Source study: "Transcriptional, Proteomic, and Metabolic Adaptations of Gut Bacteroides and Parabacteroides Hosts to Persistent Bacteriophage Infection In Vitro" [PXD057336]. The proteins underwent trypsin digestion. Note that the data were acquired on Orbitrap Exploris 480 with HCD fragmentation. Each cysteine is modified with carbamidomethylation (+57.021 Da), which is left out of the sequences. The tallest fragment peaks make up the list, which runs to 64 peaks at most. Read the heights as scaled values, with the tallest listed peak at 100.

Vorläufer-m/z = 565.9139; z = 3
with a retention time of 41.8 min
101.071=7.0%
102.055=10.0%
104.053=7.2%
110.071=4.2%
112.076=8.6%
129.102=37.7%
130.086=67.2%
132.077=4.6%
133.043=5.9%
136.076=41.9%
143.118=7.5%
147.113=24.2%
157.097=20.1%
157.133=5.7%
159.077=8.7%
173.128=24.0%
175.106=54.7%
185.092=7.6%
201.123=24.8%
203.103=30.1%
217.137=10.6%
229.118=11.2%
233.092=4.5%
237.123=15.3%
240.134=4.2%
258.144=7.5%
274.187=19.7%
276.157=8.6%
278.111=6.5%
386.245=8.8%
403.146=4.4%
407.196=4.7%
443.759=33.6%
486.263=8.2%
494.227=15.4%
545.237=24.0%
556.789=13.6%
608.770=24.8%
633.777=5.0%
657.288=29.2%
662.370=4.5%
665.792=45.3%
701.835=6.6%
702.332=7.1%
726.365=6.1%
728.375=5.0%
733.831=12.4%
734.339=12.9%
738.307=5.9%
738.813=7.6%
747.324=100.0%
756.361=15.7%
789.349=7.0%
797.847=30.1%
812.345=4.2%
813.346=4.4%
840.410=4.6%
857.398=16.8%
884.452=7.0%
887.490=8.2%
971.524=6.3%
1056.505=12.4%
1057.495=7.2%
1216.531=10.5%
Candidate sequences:
- TTYNCGDKVYSMEK	90%
PTMs: only the fixed ones
Chemical formula: C71H110N18O26S2
Calculated mass: 1694.7280 Da
Error: -4.8 ppm
Bond coverage: 12 of 13
Annotation:
101.071=7.0% = n/a
102.055=10.0% = E immonium
104.053=7.2% = M immonium
110.071=4.2% = n/a
112.076=8.6% = n/a
129.102=37.7% = y1-18
130.086=67.2% = y1-17
132.077=4.6% = n/a
133.043=5.9% = C(cam) immonium
136.076=41.9% = Y immonium
143.118=7.5% = n/a
147.113=24.2% = y1
157.097=20.1% = n/a
157.133=5.7% = n/a
159.077=8.7% = n/a
173.128=24.0% = n/a
175.106=54.7% = a2
185.092=7.6% = b2-18
201.123=24.8% = n/a
203.103=30.1% = b2
217.137=10.6% = n/a
229.118=11.2% = n/a
233.092=4.5% = n/a
237.123=15.3% = n/a
240.134=4.2% = n/a
258.144=7.5% = y2-18
274.187=19.7% = n/a
276.157=8.6% = y2
278.111=6.5% = internal-YN
386.245=8.8% = n/a
403.146=4.4% = n/a
407.196=4.7% = y3
443.759=33.6% = n/a
486.263=8.2% = n/a
494.227=15.4% = y4
545.237=24.0% = n/a
556.789=13.6% = n/a
608.770=24.8% = y10^2
633.777=5.0% = n/a
657.288=29.2% = y5
662.370=4.5% = n/a
665.792=45.3% = y11^2
701.835=6.6% = n/a
702.332=7.1% = n/a
726.365=6.1% = n/a
728.375=5.0% = n/a
733.831=12.4% = n/a
734.339=12.9% = n/a
738.307=5.9% = n/a
738.813=7.6% = y12-17^2
747.324=100.0% = y12^2
756.361=15.7% = y6
789.349=7.0% = n/a
797.847=30.1% = y13^2
812.345=4.2% = n/a
813.346=4.4% = n/a
840.410=4.6% = n/a
857.398=16.8% = n/a
884.452=7.0% = y7
887.490=8.2% = n/a
971.524=6.3% = n/a
1056.505=12.4% = y9
1057.495=7.2% = n/a
1216.531=10.5% = y10